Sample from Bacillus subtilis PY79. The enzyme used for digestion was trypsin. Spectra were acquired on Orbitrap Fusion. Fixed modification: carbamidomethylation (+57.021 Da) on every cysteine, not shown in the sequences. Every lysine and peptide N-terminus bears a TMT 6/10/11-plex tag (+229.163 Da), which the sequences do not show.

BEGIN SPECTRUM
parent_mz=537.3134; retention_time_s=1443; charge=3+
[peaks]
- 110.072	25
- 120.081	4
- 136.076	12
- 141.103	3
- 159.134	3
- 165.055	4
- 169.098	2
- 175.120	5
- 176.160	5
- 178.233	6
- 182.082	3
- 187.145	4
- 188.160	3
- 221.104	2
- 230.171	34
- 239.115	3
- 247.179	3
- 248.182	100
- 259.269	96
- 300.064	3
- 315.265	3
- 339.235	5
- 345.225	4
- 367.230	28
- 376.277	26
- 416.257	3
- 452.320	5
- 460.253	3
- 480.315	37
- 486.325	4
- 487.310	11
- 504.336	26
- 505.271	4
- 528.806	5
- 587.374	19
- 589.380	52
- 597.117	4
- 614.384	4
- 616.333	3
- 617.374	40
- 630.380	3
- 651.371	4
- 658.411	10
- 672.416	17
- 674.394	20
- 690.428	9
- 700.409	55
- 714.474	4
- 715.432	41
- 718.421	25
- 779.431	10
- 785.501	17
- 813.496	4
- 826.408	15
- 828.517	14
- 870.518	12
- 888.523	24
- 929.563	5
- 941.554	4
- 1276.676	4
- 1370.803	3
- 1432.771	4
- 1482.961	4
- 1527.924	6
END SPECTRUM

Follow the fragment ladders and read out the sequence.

The precursor at m/z 537.3134 with charge 3+ has a neutral mass of 1608.918 Da.

Take water plus a proton (19.018) as the start and read the y series from the C-terminus:
y1 376.277: +357.259 = K(+229.16)
y2 504.336: +128.059 = Q
y3 651.371: +147.035 = M(+15.99)
y 779.431: +128.060 = a mass that would fit Q, or A + G
From the last y ion to the whole peptide (MH+): 830.49 = residues not identified by this step

The b-ion series, read from the N-terminus, with a start of 1.007 (one proton):
b1 367.230: +366.223 = H with the terminal +229.16
b2 480.315: +113.085 = L/I
b3 617.374: +137.059 = H
b4 718.421: +101.047 = T
b6 888.523: +170.102 = a mass that would fit A + V, or G + L/I

b 718.421 plus y 779.431 differs from the neutral mass plus two protons by 113.08 = L/I
b 888.523 plus y 779.431 differs from the neutral mass plus two protons by 57.02 = G
b 888.523 plus y 651.371 differs from the neutral mass plus two protons by 71.04 = A

The spectrum is assigned to HLHTLGAM(ox)QK, calculated mass 1608.918 Da. The steps do not tell L from I, so the letters chosen there are not shown by the ladders.

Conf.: 99%
Annotated peaks: 700.409: b4-H2O | 589.380: a3 | 715.432: y5-CH4SO | 617.374: b3 | 480.315: b2 | 230.171: tag ion | 367.230: b1 | 376.277: y1 | 504.336: y2 | 718.421: b4 | 110.072: imm. H | 888.523: b6 | 587.374: y3-CH4SO | 828.517: y6-CH4SO | 870.518: b6-H2O | 487.310: y2-NH3 | 779.431: y5 | 658.411: y4-CH4SO | 690.428: a4 | 929.563: y7-CH4SO | 452.320: a2 | 339.235: a1 | 651.371: y3 | 941.554: b7-H2O | 486.325: y2-H2O | 813.496: b5-H2O | 239.115: int HT | 416.257: b5++ | 221.104: int HT-H2O